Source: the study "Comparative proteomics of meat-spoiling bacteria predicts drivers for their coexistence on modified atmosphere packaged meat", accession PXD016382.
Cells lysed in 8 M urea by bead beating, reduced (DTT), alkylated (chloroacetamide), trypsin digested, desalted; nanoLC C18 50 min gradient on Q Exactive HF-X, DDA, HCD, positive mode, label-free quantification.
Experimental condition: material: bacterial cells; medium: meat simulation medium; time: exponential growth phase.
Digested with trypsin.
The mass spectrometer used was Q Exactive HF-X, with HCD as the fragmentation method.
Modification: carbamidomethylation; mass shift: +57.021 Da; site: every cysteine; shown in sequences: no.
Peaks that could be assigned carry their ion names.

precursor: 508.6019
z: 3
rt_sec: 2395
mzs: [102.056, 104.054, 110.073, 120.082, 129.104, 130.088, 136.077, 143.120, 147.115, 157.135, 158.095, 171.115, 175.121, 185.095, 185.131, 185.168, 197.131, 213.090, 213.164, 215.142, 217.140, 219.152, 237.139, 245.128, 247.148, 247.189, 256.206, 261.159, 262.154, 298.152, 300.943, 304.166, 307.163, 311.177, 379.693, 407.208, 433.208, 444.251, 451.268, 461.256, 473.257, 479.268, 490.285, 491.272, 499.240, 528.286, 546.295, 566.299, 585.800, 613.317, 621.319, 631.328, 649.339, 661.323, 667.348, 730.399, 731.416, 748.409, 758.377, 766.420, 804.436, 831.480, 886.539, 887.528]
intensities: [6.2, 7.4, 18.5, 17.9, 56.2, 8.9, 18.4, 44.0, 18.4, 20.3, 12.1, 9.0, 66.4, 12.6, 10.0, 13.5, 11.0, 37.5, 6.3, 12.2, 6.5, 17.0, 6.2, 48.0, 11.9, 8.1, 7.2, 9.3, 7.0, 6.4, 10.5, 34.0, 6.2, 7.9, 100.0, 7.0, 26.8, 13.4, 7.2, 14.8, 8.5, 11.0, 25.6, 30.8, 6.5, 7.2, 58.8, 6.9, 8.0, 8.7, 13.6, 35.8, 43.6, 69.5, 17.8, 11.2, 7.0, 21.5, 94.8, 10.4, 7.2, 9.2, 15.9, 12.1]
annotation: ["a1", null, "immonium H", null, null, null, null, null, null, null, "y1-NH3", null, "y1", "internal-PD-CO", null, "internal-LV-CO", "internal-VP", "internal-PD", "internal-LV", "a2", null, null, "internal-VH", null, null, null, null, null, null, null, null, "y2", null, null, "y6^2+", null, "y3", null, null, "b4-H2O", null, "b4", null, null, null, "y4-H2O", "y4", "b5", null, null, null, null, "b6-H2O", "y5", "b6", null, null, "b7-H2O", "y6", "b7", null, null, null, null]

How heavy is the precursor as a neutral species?
1522.784 Da; that is (m/z − 1.00728) times 3.

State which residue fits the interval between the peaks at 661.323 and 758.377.
The match is proline (P): gap 97.054, residue mass 97.053.

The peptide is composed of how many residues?
Residue count: 13.

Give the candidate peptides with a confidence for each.
ELVHSTVPDIEER 99%

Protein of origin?
DUF1801 domain-containing protein (RAK27_01085, A0AAW9JX18, Carnobacterium maltaromaticum), residues 26 to 38.